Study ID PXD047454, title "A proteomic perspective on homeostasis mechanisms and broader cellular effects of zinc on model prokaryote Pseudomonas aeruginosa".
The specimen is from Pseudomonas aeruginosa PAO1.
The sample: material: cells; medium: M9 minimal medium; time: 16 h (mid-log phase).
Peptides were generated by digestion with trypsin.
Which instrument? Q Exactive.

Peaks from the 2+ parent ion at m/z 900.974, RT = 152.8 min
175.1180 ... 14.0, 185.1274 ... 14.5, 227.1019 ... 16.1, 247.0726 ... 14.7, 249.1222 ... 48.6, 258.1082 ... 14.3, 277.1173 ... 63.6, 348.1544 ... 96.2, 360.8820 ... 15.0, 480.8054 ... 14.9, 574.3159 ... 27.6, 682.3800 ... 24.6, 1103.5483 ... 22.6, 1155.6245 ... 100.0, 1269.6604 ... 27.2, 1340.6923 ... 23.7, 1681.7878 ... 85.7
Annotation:
* 185.1274 = int. AL
* 227.1019 = int. PE
* 249.1222 = a2
* 258.1082 = int. GAE
* 277.1173 = b2
* 348.1544 = b3
* 574.3159 = y6
* 1155.6245 = y11
* 1269.6604 = y12
* 1340.6923 = y13
Proposed peptide: FEALANPELLEGGAELK
How sure: very likely, 90%
Mods: none | Monoisotopic mass: 1799.9305 Da | Intensity explained: 69% | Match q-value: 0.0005 | Source protein: Chaperone protein HtpG (htpG, Q9I3C5) | Position in protein: 51-67 | Order not shown by the fragments: F1-E2, P7-E11, G12-K17